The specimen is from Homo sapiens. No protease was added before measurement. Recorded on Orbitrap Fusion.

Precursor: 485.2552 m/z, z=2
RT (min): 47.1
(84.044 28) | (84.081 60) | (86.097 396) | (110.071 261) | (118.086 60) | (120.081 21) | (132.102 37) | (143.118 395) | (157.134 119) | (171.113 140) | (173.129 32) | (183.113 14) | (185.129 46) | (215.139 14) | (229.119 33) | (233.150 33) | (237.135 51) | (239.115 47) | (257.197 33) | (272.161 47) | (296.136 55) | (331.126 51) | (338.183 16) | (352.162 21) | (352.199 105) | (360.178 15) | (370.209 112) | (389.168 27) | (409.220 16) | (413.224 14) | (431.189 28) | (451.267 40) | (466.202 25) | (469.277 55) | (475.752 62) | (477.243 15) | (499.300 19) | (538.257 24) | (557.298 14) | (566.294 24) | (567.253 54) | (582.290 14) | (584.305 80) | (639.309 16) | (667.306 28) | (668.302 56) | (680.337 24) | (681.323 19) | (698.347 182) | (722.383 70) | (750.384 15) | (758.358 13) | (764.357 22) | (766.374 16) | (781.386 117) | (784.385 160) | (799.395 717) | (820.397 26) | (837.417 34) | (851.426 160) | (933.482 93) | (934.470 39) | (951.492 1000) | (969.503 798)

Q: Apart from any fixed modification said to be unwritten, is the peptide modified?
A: No, none to report.

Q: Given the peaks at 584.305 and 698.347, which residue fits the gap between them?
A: The peaks are 114.042 apart, matching asparagine (N) with residue mass 114.043.

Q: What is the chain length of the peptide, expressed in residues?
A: It has 9 residues.

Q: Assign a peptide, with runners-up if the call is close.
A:
- GLTNDVHTL	high, 99%

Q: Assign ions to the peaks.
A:
m/z 86.097: immonium L/I
m/z 110.071: immonium H
m/z 132.102: y1
m/z 143.118: a2
m/z 171.113: b2
m/z 215.139: y2-18
m/z 233.150: y2
m/z 237.135: internal VH
m/z 239.115: internal HT
m/z 272.161: b3
m/z 331.126: internal TND
m/z 338.183: internal VHT
m/z 352.162: internal DVH
m/z 352.199: y3-18
m/z 360.178: b7-18^2+
m/z 370.209: y3
m/z 451.267: y4-18
m/z 466.202: internal NDVH
m/z 469.277: y4
m/z 566.294: y5-18
m/z 582.290: b6-18
m/z 584.305: y5
m/z 680.337: y6-18
m/z 681.323: y6-17
m/z 698.347: y6
m/z 781.386: y7-18
m/z 799.395: y7
m/z 820.397: b8-18
m/z 969.503: parent

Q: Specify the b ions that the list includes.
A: b2 and b3.